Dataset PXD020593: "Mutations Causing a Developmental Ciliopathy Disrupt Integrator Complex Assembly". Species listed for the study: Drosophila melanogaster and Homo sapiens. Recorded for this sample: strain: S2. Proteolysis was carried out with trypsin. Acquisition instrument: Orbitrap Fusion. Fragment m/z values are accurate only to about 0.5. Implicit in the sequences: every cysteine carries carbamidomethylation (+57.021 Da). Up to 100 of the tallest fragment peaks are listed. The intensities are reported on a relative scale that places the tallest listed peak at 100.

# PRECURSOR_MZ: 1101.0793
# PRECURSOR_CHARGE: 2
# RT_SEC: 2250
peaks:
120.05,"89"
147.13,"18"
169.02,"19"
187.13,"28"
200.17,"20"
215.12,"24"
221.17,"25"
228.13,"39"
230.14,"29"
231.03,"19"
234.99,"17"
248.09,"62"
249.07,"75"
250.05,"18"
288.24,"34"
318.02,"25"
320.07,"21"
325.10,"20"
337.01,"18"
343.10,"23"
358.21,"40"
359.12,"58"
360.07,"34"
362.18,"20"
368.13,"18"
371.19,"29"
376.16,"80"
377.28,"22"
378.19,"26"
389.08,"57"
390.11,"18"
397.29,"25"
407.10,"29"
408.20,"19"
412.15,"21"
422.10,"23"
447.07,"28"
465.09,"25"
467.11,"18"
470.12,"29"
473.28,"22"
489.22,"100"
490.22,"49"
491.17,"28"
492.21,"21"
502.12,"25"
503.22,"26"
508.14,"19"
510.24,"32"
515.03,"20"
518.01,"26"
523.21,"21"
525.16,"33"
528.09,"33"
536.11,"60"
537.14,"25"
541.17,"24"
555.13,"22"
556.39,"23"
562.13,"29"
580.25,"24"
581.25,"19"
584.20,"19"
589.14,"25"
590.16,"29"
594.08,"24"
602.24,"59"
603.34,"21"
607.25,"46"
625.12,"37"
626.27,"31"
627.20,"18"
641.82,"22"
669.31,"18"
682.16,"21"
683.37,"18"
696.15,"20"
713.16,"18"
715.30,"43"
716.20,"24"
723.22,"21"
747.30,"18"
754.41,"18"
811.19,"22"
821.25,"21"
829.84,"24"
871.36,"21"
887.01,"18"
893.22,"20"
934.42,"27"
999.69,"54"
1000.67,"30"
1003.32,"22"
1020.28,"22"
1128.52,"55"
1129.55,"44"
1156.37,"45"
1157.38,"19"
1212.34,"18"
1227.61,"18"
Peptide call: ASFTFAFDSVEGNLLLIQTK
Confidence: very high
Elemental formula: C102H157N23O31 | Theoretical neutral mass: 2200.1416 Da | Explained intensity: 35% | Backbone bonds with an ion: 10 of 19 | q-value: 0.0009 | Protein: GM01970p (Rrp46, Q95TW1) | Position in protein: 165-184 | Precursor neutral mass: 2200.144 Da
Fragment matches:
ion	m/z
y1+	147.13
y2+	248.09
y3+	376.16
y4+	489.22
y5+	602.24
y9+	999.69
y10+	1128.52
y11+	1227.61
b4+	407.10
b6+	625.12
y3-NH3+	359.12
b4-H2O+	389.08
b5-H2O+	536.11
b6-H2O+	607.25
y6+ or y13++	715.30
imm F	120.05
y3+ iso1	377.28
b4-H2O+ iso1	390.11
b5-H2O+ iso1	537.14
y5+ iso1	603.34
y9+ iso1	1000.67
y10+ iso1	1129.55